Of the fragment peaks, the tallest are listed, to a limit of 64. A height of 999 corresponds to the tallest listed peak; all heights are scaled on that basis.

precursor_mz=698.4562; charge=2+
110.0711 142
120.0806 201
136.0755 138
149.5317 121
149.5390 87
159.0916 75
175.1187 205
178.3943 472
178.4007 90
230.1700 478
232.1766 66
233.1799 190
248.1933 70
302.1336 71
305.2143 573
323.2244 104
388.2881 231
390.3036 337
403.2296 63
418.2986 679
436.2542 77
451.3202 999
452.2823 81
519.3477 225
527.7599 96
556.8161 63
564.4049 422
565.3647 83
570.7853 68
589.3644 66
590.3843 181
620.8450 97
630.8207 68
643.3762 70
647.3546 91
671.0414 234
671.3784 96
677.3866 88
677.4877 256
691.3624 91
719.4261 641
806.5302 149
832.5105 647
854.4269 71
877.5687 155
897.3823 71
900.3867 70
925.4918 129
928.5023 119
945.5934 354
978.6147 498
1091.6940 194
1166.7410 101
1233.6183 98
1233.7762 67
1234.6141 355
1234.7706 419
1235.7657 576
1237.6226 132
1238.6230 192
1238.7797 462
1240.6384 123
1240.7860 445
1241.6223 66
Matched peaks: [(451.3202, "y1"), (564.4049, "y2"), (677.4877, "y3"), (806.5302, "y4"), (877.5687, "y5"), (978.6147, "y6"), (418.2986, "b1"), (519.3477, "b2"), (590.3843, "b3"), (719.4261, "b4"), (832.5105, "b5"), (945.5934, "b6"), (390.3036, "a1"), (302.1336, "int(TAE)"), (305.2143, "tag ion")]
Shortlist:
1. (+304.21)-ITAEILK(+304.21) (65%)
2. (+304.21)-ITAELLK(+304.21) (30%)
3. (+304.21)-LTAELLK(+304.21) (5%)

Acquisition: Taxonomy: Saccharomyces cerevisiae. Cells harvested by centrifugation, rinsed with 20% TCA, digested, TMT-labelled and multiplexed; proteome and phosphopeptide-enriched fractions analysed on Orbitrap Fusion Lumos and Orbitrap Eclipse. Sample conditions: strain: W303; material: cells; genotype: wild type; medium: YEPD (yeast extract, peptone, glucose); method: TMT isobaric labelling. The proteins were cleaved with trypsin. The spectra were recorded with HCD fragmentation.